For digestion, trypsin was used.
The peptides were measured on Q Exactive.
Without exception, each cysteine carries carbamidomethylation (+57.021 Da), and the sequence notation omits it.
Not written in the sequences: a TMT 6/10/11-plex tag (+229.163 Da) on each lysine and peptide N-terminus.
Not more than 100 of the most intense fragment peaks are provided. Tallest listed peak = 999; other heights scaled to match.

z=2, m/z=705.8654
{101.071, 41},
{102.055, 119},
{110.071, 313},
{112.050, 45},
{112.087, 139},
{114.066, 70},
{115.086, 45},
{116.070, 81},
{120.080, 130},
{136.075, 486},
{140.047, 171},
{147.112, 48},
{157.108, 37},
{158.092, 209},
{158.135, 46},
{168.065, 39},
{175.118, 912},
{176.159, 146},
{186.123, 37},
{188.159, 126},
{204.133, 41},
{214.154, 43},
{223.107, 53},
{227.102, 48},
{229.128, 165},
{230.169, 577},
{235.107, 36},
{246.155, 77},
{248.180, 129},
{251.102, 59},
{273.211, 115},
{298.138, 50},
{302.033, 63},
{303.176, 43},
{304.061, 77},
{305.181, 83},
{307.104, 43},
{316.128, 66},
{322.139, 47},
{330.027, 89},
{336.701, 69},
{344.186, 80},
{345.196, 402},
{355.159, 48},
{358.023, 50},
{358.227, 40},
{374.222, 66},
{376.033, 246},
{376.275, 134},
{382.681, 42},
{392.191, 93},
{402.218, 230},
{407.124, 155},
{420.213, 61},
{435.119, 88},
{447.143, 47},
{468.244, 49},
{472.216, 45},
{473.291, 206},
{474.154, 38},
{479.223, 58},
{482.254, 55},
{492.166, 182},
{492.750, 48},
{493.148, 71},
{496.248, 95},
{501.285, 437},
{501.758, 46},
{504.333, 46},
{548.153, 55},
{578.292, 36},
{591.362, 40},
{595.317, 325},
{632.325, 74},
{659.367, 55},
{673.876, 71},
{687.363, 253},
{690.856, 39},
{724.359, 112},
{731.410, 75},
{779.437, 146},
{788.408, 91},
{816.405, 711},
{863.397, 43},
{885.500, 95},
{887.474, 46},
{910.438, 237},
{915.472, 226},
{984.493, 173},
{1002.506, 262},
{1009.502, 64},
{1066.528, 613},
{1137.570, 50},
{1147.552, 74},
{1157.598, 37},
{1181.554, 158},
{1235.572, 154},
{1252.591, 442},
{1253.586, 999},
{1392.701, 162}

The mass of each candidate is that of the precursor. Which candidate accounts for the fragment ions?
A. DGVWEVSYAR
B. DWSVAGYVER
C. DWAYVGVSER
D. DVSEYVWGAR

DGVWEVSYAR, listed as A. Number of matched b and y ions: 15 for A, 4 for B, 3 for C and 5 for D.

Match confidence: confident, 99%
Peaks accounted for:
mz,ion
175.118,y1
246.155,y2
496.248,y4
595.317,y5
724.359,y6
910.438,y7
1009.502,y8
1066.528,y9
345.196,b1
402.218,b2
501.285,b3
687.363,b4
816.405,b5
915.472,b6
1002.506,b7
157.108,y1-H2O
158.092,y1-NH3
229.128,y2-NH3
392.191,y3-NH3
479.223,y4-NH3
578.292,y5-NH3
984.493,b7-H2O
1147.552,b8-H2O
374.222,a2
473.291,a3
659.367,a4
788.408,a5
887.474,a6
223.107,int SY-CO
235.107,int YA
251.102,int SY
316.128,int WE
322.139,int SYA
472.216,int GVWE
102.055,imm(E)
112.087,imm(R-NH3)
136.075,imm(Y)
230.169,cleaved tag